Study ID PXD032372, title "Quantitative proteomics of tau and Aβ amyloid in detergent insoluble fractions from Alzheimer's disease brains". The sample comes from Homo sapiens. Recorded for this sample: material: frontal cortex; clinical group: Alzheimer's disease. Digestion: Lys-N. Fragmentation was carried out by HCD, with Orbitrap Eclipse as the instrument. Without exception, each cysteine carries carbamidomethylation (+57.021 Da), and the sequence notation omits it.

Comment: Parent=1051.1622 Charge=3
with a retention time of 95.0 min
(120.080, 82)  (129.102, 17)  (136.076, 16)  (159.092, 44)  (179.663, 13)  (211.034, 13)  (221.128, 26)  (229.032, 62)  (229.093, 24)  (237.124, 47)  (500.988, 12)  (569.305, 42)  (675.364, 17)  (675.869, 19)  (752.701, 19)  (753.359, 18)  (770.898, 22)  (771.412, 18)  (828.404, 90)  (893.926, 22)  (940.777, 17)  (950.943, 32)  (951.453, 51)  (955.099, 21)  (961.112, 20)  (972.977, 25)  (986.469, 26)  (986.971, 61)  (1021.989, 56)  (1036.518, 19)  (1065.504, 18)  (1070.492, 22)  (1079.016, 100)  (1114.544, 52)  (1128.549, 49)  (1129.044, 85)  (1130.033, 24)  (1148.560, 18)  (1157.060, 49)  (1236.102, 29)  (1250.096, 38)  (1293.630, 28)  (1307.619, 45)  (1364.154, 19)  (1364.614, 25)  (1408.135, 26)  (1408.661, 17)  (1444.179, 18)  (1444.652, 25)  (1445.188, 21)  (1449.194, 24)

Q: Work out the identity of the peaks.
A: [(237.12, "y2 +FA"), (569.31, "b5"), (770.90, "b12 2+"), (828.40, "b13 2+ +D"), (893.93, "b14 2+ +M"), (950.94, "b15 2+ +N"), (986.47, "b16 2+ +A"), (1021.99, "b17 2+ +A"), (1079.02, "b18 2+ +N"), (1128.55, "b19 2+ +V"), (1157.06, "b20 2+ +G"), (1250.10, "b21 2+ +W"), (1364.15, "b23 2+ +NN"), (1070.49, "b18-NH3 2+"), (1148.56, "b20-NH3 2+"), (1449.19, "b25-H2O 2+"), (229.09, "int(NN)"), (120.08, "imm. F"), (136.08, "imm. Y"), (159.09, "imm. W"), (1129.04, "b19 2+ isotope")]

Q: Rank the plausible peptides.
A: {"RISPDRVYINYYDMNAANVGWNNSTFA": "99%"}

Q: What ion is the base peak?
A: The peak at m/z 1079.016 belongs to b18 2+, i.e. the first 18 residues (RISPDRVYINYYDMNAAN), charge 2+.